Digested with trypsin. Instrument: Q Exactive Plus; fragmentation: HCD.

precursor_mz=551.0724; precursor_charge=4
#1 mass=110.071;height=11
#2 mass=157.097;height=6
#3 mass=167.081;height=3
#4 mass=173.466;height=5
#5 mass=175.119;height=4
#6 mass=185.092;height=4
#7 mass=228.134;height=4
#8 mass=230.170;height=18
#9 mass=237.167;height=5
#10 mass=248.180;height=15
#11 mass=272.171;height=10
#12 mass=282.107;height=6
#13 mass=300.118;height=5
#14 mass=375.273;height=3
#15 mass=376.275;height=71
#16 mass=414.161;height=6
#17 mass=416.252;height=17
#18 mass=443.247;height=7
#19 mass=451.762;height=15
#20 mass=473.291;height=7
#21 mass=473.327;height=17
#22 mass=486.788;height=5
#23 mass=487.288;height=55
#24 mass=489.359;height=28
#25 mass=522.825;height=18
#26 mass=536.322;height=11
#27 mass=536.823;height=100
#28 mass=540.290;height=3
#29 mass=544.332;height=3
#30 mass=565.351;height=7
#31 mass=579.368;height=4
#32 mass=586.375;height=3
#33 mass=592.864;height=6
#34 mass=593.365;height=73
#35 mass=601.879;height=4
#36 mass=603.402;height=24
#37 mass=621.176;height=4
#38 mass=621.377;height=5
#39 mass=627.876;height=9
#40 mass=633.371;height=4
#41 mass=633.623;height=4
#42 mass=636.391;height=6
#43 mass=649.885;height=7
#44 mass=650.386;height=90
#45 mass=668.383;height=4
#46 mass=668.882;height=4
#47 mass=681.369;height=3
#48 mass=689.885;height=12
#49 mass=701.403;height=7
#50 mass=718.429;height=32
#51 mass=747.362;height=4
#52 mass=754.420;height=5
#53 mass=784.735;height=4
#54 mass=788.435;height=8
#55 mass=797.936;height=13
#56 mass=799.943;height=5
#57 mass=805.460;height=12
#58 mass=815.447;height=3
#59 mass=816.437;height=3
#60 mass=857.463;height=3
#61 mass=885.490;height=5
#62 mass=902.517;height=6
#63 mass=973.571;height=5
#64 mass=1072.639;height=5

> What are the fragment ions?
* 157.10 = PS-28 internal
* 167.08 = PS-18 internal
* 185.09 = PS internal
* 228.13 = LN internal
* 230.17 = cleaved tag
* 282.11 = PSD-18 internal
* 300.12 = PSD internal
* 376.28 = y1
* 414.16 = NPSD internal
* 416.25 = b3(2+)
* 443.25 = y6-17(2+)
* 487.29 = b5(2+)
* 489.36 = y2
* 536.82 = b6(2+)
* 586.38 = y3-17
* 593.37 = b7(2+)
* 603.40 = y3
* 650.39 = b8(2+)
* 701.40 = y4-17
* 718.43 = y4
* 788.44 = y5-17
* 799.94 = b11(2+)
* 805.46 = y5
* 885.49 = y6-17
* 973.57 = b5
* 1072.64 = b6

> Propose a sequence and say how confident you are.
(tmt)-K(tmt)EDAAVLNPSDNLK(tmt)
Probability correct: 99%

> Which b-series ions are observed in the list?
b3, b5, b6, b7, b8 and b11.

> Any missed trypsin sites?
missed=1; after K1.